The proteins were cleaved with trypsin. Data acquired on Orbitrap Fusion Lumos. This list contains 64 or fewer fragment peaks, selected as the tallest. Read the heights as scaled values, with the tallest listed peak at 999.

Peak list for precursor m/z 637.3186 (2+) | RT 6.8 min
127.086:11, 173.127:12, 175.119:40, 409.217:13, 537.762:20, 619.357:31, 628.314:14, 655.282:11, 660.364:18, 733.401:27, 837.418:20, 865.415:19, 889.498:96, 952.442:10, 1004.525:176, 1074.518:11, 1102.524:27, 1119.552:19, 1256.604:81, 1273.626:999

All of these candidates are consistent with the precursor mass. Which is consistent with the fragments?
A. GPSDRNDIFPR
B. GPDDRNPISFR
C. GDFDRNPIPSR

Choice B, GPDDRNPISFR. b and y ions with a match: 2 for A, 10 for B and 1 for C.

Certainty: confident
Ion assignments:
m/z 1273.626: precursor+
m/z 1004.525: y8+
m/z 889.498: y7+
m/z 175.119: y1+
m/z 619.357: y5+
m/z 733.401: y6+
m/z 1102.524: y9-NH3+
m/z 837.418: a8+
m/z 1119.552: y9+
m/z 865.415: b8+
m/z 628.314: precursor-H2O++
m/z 409.217: y3+
m/z 127.086: a2+
m/z 655.282: b6+
m/z 952.442: b9+